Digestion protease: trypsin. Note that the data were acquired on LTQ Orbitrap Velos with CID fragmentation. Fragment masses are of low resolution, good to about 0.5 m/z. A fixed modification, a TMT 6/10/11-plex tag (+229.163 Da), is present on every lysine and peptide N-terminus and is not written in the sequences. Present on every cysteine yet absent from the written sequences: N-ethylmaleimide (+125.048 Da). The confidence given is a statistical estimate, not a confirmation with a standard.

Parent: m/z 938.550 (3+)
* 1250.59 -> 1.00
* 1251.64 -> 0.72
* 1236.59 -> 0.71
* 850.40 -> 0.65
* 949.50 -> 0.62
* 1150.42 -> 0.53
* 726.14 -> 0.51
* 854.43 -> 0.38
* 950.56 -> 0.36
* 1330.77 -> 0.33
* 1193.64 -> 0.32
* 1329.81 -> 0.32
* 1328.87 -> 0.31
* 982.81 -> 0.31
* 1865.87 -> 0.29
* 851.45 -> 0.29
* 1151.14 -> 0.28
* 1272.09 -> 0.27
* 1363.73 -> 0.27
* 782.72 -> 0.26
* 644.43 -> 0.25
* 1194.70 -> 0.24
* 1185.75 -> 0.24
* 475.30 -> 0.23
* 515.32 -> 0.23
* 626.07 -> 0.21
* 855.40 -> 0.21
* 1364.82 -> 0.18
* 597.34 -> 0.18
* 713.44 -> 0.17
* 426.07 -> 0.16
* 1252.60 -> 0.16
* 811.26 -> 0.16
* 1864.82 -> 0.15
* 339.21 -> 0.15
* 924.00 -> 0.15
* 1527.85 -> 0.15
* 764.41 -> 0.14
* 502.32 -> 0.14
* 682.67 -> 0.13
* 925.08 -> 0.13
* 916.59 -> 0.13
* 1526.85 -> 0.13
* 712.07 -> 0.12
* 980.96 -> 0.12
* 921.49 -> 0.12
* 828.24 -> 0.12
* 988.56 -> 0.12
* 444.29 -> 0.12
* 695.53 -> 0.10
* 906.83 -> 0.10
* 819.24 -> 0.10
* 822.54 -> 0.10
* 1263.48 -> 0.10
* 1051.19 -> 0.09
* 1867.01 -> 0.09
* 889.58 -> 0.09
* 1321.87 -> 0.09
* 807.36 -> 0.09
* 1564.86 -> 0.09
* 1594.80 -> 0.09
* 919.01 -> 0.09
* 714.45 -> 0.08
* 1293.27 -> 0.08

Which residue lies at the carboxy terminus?
R, arginine.

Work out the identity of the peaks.
* 1250.59 = y9
* 1251.64 = y9 iso1
* 1236.59 = y20^2+
* 850.40 = b6
* 949.50 = b7
* 1150.42 = y18^2+
* 726.14 = b11^2+
* 854.43 = y5
* 950.56 = b7 iso1
* 1193.64 = y8
* 982.81 = y15^2+
* 851.45 = b6 iso1
* 1272.09 = b19^2+
* 1363.73 = y10
* 782.72 = b12^2+
* 644.43 = b10^2+
* 1194.70 = y8 iso1
* 1185.75 = y19^2+
* 475.30 = b7^2+
* 515.32 = b3
* 626.07 = y9^2+
* 855.40 = y5 iso1
* 1364.82 = y10 iso1
* 597.34 = y8^2+
* 713.44 = b5
* 811.26 = b13^2+
* 1527.85 = y11 iso1
* 764.41 = y11^2+
* 682.67 = y10^2+
* 916.59 = b15^2+
* 1526.85 = y11
* 980.96 = b16^2+
* 921.49 = a7
* 828.24 = y12^2+
* 444.29 = b2
* 1051.19 = y16^2+
* 714.45 = b5 iso1

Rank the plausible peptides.
  ITAPTHVPLQYIGPNQPQKPR - 99%

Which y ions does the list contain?
y5, y8, y9, y10, y11, y12, y15, y16, y18, y19 and y20.

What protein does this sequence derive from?
Serine--tRNA ligase, mitochondrial (Sars2, Q9JJL8), residues 490 to 510.

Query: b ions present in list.
b2, b3, b5, b6, b7, b10, b11, b12, b13, b15, b16 and b19.

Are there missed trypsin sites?
There are none.